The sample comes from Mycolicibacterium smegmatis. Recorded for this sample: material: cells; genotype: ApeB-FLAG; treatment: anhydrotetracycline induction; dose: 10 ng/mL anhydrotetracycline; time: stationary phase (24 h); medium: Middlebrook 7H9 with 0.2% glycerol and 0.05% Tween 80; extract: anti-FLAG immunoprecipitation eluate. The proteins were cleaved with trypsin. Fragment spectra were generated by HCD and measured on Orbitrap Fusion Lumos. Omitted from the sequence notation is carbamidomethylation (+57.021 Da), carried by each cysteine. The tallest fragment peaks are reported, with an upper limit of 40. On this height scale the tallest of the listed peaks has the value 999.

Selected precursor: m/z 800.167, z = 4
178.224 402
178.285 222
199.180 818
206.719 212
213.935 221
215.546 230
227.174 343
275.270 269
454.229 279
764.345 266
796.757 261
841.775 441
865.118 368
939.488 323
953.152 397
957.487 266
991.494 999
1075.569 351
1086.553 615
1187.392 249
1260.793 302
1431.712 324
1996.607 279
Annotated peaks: 939.488 [y8], 1086.553 [y9], 957.487 [y17++], 1075.569 [y19++], 227.174 [b2], 991.494 [b19-NH3++], 199.180 [a2]
Sequence: IIDTYAAATQHVDQGLSLTLFFKDTATTR - 60%
Measured neutral mass: 3196.639 Da